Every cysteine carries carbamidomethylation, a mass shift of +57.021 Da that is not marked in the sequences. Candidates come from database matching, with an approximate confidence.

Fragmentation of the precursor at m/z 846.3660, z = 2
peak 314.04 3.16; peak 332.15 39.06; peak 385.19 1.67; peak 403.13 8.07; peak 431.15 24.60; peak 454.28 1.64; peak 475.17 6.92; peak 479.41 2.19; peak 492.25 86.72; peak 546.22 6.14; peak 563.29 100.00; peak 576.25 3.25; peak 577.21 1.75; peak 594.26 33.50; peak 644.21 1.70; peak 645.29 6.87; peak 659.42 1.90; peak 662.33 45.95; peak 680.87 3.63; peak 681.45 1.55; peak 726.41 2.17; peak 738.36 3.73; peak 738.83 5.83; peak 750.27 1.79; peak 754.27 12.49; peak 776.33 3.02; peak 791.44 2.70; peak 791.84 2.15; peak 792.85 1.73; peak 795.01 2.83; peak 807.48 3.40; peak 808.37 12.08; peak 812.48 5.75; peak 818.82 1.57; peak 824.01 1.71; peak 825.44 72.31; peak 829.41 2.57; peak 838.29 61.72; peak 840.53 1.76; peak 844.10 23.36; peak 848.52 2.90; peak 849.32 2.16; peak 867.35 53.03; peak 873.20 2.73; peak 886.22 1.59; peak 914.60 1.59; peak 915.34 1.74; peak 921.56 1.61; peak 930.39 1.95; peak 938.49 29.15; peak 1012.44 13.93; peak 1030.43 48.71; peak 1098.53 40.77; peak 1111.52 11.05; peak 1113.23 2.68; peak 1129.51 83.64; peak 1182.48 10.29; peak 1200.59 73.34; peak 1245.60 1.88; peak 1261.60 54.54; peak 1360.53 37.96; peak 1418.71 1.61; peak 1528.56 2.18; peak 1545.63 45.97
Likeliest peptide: DTDVYCIYVACGQK - confident
Mods: only the fixed ones
Calculated monoisotopic mass: 1690.7331 Da
Error: -9.2 ppm
Matched intensity: 92%
Backbone bonds with an ion: 10 of 13
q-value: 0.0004
Species: Desulfococcus multivorans
Neutral mass: 1690.717 Da
Order not fixed by the main ion series: D1-T2, C11-Q13
Fragment ions: b3-H2O 314.04, b3 or y3 332.15, a4 403.13, b4 431.15, y4-NH3 475.17, y4 492.25, y5-NH3 546.22, y5 563.29, b5-H2O 576.25, b5 594.26, y6-NH3 645.29, y6 662.33, y11^2 680.87, a6 726.41, y12^2 738.83, b6 754.27, y7-H2O 807.48, y7-NH3 808.37, y7 825.44, parent-NH3^2 838.29, b7 867.35, y8 938.49, b8-H2O 1012.44, b8 1030.43, y9 1098.53, b9-H2O 1111.52, b9 1129.51, b10-H2O 1182.48, b10 1200.59, y10 1261.60, b11 or y11 1360.53, b13-NH3 1528.56, b13 1545.63

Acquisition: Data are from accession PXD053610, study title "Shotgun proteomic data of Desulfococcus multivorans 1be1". Organism(s): Desulfococcus multivorans DSM 2059. Conditions of this sample: strain: 1be1 (DSM 2059); material: cells; extract: whole-cell lysate, tryptic digest (soluble proteins, shotgun). Proteins were digested with trypsin. Instrument used: Bruker Daltonics amaZon series. Low-resolution MS/MS; allow 0.5 m/z on fragment masses.